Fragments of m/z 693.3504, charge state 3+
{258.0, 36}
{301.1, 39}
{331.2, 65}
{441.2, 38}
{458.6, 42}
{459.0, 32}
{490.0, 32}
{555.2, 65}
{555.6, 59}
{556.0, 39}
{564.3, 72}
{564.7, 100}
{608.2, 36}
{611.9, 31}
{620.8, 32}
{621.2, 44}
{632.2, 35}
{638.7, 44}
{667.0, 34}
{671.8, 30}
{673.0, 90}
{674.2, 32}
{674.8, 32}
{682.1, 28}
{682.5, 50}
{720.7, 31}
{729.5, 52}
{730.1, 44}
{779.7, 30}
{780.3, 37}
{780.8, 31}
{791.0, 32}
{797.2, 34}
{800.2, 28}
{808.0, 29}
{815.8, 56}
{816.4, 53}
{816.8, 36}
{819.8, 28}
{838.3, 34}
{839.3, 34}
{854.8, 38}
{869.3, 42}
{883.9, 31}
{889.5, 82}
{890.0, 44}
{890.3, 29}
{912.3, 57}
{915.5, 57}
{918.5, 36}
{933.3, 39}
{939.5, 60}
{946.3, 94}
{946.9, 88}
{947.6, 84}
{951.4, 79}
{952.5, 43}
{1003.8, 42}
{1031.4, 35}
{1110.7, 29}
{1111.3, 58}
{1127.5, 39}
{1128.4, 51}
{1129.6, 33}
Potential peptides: {"GKDFATAFLPN[Deamidated]NNNNKPSK": "low", "GKDFATAFLPNNNNN[Deamidated]KPSK": "very low", "GKDFATAFLPNNNN[Deamidated]NKPSK": "very low", "GKDFATAFLPNNN[Deamidated]NNKPSK": "very low"}
The site of the modification is ambiguous.
From protein: PRIT domain-containing protein (A0AAU7BBB6); Location: 2649-2667; Observed mass: 2077.029 Da
Peak labels for the leading candidate: 564.7 y10++, 946.9 y17++, 889.5 y16++, 951.4 b9+, 331.2 y3+, 915.5 y8+, 815.8 y15++, 621.2 y11++, 730.1 y13++, 952.5 b9+ M+1, 301.1 b3+, 1127.5 y10+, 780.3 y14++, 838.3 b8+

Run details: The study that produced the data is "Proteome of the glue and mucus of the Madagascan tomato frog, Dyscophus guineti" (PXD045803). Sample source (organism): Dyscophus guineti. Recorded for this sample: time: adult. The enzyme used for digestion was trypsin. The spectra were recorded on Q Exactive. Fragments were measured at unit resolution, so match them within 0.5 m/z.